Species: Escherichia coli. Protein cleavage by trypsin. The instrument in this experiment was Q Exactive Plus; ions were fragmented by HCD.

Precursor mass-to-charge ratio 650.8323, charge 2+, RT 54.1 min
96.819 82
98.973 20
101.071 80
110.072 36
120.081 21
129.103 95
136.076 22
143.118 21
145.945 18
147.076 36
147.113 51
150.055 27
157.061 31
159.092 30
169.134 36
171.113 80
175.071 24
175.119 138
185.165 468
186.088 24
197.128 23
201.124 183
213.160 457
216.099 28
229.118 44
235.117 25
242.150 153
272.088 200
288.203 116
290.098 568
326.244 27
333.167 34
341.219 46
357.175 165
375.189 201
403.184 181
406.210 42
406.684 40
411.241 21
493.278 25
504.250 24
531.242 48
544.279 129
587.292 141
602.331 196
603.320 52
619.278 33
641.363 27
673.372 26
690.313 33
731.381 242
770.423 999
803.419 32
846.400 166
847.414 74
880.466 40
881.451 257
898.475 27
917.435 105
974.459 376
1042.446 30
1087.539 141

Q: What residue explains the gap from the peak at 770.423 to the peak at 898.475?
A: The two peaks differ by 128.052; this matches glutamine (Q), residue mass 128.059.

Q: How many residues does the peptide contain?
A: Its length is 13 residues.

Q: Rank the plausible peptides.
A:
* SSDIQPAPVAGMK, confident

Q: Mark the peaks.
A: y_8 (770.423), b_3 (290.098), y_9-NH3 (881.451), a_4 (375.189), b_3-H2O (272.088), y_6 (602.331), b_4 (403.184), internal-DIQ (357.175), y_1-H2O (129.103), Q immonium (101.071), y_1 (147.113), b_5 (531.242), y_4 (406.210), a_2 (147.076), b_2-H2O (157.061), y_9 (898.475), y_7 (673.372), internal-PAPVAG (493.278), b_2 (175.071)
Probable co-eluting peptide: LVIGADGANSQVR, charge 2, m/z 650.35; its peaks: y_1 (175.119), b_2 (213.160), b_3 (326.244), y_5 (603.320), y_7 (731.381), y_10 (974.459)